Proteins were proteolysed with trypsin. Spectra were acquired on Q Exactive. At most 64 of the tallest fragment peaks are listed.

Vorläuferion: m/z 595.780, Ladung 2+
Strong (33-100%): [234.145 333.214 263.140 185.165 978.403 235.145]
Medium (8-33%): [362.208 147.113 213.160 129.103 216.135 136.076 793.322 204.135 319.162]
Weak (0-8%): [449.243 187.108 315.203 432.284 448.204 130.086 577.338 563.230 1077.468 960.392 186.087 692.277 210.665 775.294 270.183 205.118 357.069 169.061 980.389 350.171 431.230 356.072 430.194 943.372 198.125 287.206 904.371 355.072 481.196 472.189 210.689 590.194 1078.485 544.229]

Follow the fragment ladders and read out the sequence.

With m/z 595.780 and charge 2+, the precursor has a neutral mass of 1189.545 Da.

Beginning at water plus a proton (19.018), read the y ions from the C-terminus:
y1 147.113: +128.095 = K
y2 204.135: +57.022 = G
y3 319.162: +115.027 = a gap consistent with D
y4 448.204: +129.042 = E
y5 563.230: +115.026 = D
y6 692.277: +129.047 = E
y7 793.322: +101.045 = T
y9 978.403: +185.081 = perhaps A + N, or G + Q (order unknown)
y10 1077.468: +99.065 = V
Taking the last y ion from MH+ leaves 113.08 = L/I

b ladder, starting at 1.007 for a proton, read from the N-terminus:
b2 213.160: +212.153 = perhaps L/I + V (order unknown)
b3 270.183: +57.023 = G

Across the two ladders, b 270.183 to the complement of y 793.322: 128.05 = Q

Putting the steps together: LVGQTEDE<115.027>GK. This is not a full sequence. L stands for leucine or isoleucine, which have the same mass.

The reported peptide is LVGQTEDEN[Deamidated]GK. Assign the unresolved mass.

Gap 115.027 -> N[Deamidated] (115.027)
Calculated mass 1189.546 Da; observed 1189.545 Da.

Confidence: confident, 98%
Peak assignments:
- 129.103: y1-H2O
- 130.086: y1-NH3
- 147.113: y1
- 185.165: a2
- 187.108: y2-NH3
- 204.135: y2
- 213.160: b2
- 270.183: b3
- 319.162: y3
- 430.194: y4-H2O
- 448.204: y4
- 481.196: y9-NH3^2+
- 563.230: y5
- 692.277: y6
- 793.322: y7
- 960.392: y9-H2O
- 978.403: y9
- 1077.468: y10